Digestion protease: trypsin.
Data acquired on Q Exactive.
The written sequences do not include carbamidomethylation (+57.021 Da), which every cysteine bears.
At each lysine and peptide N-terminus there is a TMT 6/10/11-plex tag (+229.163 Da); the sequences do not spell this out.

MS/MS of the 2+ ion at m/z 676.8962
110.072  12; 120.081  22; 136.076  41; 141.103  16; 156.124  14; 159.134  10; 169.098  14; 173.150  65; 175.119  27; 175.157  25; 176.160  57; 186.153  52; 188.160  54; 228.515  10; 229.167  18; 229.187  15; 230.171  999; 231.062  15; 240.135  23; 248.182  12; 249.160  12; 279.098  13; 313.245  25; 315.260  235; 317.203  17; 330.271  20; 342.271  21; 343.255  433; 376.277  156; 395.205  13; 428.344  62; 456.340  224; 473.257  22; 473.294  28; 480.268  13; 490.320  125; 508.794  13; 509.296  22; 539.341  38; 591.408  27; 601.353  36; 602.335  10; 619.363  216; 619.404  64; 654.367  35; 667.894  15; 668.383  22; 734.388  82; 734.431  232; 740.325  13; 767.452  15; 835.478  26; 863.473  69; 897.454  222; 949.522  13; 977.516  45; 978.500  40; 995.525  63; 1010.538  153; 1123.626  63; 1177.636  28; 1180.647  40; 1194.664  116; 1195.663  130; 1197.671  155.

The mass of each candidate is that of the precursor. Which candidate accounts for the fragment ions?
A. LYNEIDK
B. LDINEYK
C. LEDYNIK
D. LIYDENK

Option D, LIYDENK.

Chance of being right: 0.99
Fragment assignments: 230.17 whole tag; 343.26 b1+; 315.26 a1+; 734.43 b4+; 456.34 b2+; 897.45 y5+; 619.36 y3+; 376.28 y1+; 1010.54 y6+; 490.32 y2+; 734.39 y4+; 863.47 b5+; 619.40 b3+; 428.34 a2+; 977.52 b6+; 136.08 imm. Y; 601.35 y3-H2O+; 473.29 y2-NH3+; 591.41 a3+; 835.48 a5+; 668.38 precursor-NH3++; 667.89 precursor-H2O++; 279.10 int YD; 949.52 a6+; 602.34 y3-NH3+